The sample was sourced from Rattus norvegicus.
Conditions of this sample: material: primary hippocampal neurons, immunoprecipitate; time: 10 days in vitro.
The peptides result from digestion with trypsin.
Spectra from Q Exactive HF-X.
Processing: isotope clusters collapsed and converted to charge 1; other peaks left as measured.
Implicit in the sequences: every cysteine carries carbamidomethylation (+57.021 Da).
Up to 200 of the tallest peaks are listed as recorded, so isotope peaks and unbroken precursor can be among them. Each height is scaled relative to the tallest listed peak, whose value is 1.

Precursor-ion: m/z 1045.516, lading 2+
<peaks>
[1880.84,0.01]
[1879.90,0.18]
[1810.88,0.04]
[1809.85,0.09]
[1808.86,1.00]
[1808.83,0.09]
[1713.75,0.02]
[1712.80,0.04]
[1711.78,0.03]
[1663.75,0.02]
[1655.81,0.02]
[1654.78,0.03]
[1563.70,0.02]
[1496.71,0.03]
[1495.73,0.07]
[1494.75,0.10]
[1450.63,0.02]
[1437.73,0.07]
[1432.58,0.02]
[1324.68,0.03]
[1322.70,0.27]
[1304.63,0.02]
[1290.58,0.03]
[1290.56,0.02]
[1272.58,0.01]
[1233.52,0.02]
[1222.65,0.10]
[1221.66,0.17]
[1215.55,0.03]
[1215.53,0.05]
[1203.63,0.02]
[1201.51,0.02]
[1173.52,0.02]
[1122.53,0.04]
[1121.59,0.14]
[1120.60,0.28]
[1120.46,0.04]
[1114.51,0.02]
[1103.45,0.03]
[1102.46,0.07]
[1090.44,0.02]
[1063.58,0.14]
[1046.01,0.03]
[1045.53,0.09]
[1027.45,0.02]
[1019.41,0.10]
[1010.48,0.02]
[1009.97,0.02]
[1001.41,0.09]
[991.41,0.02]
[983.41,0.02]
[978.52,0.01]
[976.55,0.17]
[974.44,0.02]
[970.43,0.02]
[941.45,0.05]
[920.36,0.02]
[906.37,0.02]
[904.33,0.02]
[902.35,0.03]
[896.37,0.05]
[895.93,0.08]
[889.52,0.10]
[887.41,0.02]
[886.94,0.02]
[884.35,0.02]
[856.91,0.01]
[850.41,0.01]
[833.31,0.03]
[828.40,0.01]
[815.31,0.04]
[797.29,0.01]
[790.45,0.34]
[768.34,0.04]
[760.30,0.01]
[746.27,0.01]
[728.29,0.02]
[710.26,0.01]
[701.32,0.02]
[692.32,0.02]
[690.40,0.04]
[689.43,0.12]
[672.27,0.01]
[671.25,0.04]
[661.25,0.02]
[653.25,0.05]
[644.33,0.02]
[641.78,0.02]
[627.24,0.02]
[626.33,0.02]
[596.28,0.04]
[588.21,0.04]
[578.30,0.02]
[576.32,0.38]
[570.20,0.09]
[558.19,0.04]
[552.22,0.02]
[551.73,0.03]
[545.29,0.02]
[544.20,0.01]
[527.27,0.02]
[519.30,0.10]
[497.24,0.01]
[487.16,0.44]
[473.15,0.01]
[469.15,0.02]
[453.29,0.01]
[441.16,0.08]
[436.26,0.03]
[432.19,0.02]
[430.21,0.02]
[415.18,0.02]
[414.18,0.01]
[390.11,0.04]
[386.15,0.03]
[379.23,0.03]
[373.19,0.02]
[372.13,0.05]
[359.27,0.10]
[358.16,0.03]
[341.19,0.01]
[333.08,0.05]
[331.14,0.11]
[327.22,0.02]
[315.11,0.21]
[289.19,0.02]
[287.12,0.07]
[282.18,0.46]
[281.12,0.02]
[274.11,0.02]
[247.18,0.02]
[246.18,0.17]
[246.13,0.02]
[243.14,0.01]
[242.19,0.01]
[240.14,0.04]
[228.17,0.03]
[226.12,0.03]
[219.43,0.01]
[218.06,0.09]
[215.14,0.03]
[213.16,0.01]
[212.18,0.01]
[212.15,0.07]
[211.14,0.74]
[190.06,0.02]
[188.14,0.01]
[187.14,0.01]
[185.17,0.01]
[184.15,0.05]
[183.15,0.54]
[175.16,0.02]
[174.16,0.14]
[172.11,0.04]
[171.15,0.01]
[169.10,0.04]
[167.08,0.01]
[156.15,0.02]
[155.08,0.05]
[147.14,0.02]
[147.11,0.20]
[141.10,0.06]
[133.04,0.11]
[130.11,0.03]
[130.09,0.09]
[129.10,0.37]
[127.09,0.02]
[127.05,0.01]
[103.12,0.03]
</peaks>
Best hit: PLAPGCGDTTGSSVTLGCLVK, almost certain
Modifications: only the fixed ones | Bonds covered: 18 of 20 | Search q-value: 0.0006 | Specificity: one end was not made by the enzyme
Fragment ions:
147.11 → y1
246.18 → y2
359.27 → y3
519.30 → y4
576.32 → y5
790.45 → y7
889.52 → y8
976.55 → y9
1063.58 → y10
1120.60 → y11
1221.66 → y12
1322.70 → y13
1437.73 → y14
1494.75 → y15
1654.78 → y16
1711.78 → y17
1808.86 → y18
1879.90 → y19
211.14 → b2
282.18 → b3
379.23 → b4
436.26 → b5
596.28 → b6
768.34 → b8
970.43 → b10
1027.45 → b11
1201.51 → b13
129.10 → y1-H2O
130.09 → y1-NH3
228.17 → y2-H2O
1203.63 → y12-H2O
895.93 → y18-H2O++
1496.71 → b16-H2O
1713.75 → b18-H2O
183.15 → a2
1173.52 → a13
127.09 → int(PG-CO)
141.10 → int(AP-CO)
155.08 → int(PG)
169.10 → int(AP)
187.14 → int(TL-CO)
190.06 → int(GC-CO)
215.14 → int(TL)
218.06 → int(GC)
226.12 → int(APG)
315.11 → int(PGC)
331.14 → int(LGC)
333.08 → int(CGD)
372.13 → int(PGCG)
373.19 → int(CLV)
386.15 → int(APGC)
430.21 → int(GCLV)
432.19 → int(TLGC)
487.16 → int(PGCGD)
133.04 → immonium C(cam)
130.11 → y1-H2O isotope
184.15 → a2 isotope
212.15 → b2 isotope
247.18 → y2 isotope
1809.85 → y18 isotope